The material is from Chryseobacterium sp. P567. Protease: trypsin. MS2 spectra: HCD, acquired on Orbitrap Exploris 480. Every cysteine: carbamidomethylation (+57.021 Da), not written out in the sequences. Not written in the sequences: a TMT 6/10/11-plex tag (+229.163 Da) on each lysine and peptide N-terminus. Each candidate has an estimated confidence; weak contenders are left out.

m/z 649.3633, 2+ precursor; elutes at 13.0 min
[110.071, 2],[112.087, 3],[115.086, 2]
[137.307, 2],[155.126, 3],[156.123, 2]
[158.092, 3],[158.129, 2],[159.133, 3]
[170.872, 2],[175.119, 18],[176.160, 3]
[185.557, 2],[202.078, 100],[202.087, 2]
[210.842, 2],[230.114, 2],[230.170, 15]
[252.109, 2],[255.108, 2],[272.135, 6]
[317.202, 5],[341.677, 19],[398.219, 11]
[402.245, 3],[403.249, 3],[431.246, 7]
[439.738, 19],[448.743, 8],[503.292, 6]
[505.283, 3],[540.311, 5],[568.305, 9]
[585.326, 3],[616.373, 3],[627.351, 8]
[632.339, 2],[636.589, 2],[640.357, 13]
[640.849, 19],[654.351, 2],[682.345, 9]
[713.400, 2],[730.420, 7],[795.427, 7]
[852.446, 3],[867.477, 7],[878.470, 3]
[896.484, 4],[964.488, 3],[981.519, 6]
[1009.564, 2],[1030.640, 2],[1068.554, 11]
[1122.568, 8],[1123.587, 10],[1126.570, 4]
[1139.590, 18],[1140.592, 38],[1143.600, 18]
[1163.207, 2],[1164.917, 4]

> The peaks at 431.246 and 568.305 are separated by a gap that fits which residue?
The two peaks differ by 137.059; this matches histidine (H), residue mass 137.059.

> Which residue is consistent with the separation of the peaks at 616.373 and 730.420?
Difference 114.047, in line with asparagine (N) (residue mass 114.043).

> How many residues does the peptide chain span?
Length: 9 residues.

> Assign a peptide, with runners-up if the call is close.
* SNHNLTLNR | 99%

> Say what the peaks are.
* 175.119 = y1+
* 402.245 = y3+
* 503.292 = y4+
* 616.373 = y5+
* 730.420 = y6+
* 867.477 = y7+
* 981.519 = y8+
* 317.202 = b1+
* 431.246 = b2+
* 568.305 = b3+
* 682.345 = b4+
* 341.677 = b4++
* 795.427 = b5+
* 398.219 = b5++
* 896.484 = b6+
* 448.743 = b6++
* 1009.564 = b7+
* 505.283 = b7++
* 158.092 = y1-NH3+
* 272.135 = y2-NH3+
* 713.400 = y6-NH3+
* 964.488 = y8-NH3+
* 878.470 = b6-H2O+
* 439.738 = b6-H2O++
* 403.249 = a2+
* 540.311 = a3+
* 654.351 = a4+
* 640.357 = parent-H2O++
* 640.849 = parent-NH3++
* 252.109 = NH internal
* 110.071 = immonium H
* 112.087 = immonium R-NH3
* 230.170 = intact tag

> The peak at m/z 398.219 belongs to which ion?
You are looking at b5++ at m/z 398.219, which corresponds to the first 5 residues (SNHNL), charge 2+.

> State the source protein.
Bacterial surface antigen (D15) domain-containing protein (EG352_11865, A0AAD1DV29, Chryseobacterium indologenes), residues 320 to 328 (not unique: other genes encoding it, 2).

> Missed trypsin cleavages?
Missed cleavages: none.

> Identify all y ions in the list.
y1, y3, y4, y5, y6, y7 and y8.